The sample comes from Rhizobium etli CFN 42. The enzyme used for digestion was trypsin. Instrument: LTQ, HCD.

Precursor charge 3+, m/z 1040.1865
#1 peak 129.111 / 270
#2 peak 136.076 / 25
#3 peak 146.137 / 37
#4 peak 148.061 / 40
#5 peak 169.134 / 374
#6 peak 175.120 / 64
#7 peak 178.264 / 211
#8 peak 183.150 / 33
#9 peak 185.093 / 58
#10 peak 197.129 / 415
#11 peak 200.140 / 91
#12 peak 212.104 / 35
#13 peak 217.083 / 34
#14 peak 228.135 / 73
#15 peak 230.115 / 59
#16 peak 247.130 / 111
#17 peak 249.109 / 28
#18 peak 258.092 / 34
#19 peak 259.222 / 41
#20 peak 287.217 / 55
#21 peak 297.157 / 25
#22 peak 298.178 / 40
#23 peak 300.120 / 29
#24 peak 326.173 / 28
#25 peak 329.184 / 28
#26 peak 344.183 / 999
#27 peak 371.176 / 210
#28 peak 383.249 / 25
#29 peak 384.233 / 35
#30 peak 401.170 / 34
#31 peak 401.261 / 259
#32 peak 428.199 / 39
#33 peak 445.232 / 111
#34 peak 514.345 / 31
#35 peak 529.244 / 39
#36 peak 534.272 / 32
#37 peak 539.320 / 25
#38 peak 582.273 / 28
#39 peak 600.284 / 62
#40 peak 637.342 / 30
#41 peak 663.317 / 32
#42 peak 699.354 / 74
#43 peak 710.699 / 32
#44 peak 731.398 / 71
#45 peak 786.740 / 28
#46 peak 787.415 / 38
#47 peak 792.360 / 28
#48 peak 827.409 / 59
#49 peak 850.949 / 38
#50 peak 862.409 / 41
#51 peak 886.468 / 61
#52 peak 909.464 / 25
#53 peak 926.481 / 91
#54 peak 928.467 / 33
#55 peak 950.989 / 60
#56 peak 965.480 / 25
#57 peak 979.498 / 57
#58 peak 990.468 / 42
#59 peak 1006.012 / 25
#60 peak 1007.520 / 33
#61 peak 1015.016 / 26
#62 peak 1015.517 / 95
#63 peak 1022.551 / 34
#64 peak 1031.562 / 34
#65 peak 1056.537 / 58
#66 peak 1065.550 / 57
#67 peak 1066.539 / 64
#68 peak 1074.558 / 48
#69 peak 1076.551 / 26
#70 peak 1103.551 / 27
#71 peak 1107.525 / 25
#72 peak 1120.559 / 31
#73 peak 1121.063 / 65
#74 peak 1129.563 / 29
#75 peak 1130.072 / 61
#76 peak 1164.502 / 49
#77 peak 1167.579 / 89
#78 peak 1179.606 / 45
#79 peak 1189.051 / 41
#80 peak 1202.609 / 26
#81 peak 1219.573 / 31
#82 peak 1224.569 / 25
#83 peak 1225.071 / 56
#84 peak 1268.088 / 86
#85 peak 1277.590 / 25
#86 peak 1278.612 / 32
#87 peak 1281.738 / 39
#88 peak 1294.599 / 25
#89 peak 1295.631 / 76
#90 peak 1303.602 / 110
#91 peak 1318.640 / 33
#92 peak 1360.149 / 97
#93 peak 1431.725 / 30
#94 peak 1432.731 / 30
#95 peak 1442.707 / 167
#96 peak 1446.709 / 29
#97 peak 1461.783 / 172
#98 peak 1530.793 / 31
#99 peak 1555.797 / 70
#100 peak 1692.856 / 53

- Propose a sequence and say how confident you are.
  {"C[Carbamidomethyl]PIGTAVQVLPHIADQAEGATQVSETTPVE": "99%"}

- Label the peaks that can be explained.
  148.061 = y1 | 247.130 = y2 | 344.183 = y3 | 445.232 = y4 | 258.092 = b2 | 371.176 = b3 | 428.199 = b4 | 529.244 = b5 | 600.284 = b6 | 699.354 = b7 | 827.409 = b8 | 926.481 = b9 | 637.342 = b12++ | 850.949 = b16++ | 886.468 = b17++ | 950.989 = b18++ | 979.498 = b19++ | 1015.016 = b20++ | 1065.550 = b21++ | 1129.563 = b22++ | 326.173 = y3-H2O | 582.273 = b6-H2O | 1555.797 = b15-NH3 | 1006.012 = b20-H2O++ | 1056.537 = b21-H2O++ | 1120.559 = b22-H2O++ | 1121.063 = b22-NH3++ | 212.104 = int. GTA-H2O | 230.115 = int. GTA | 298.178 = int. TPV | 329.184 = int. TQV | 534.272 = int. PHIAD | 539.320 = int. PIGTAV | 1130.072 = b22++ M+1

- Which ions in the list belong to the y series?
  y1, y2, y3 and y4.

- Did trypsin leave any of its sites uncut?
  Missed cleavages: none.

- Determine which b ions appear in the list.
  b2, b3, b4, b5, b6, b7, b8, b9, b12, b16, b17, b18, b19, b20, b21 and b22.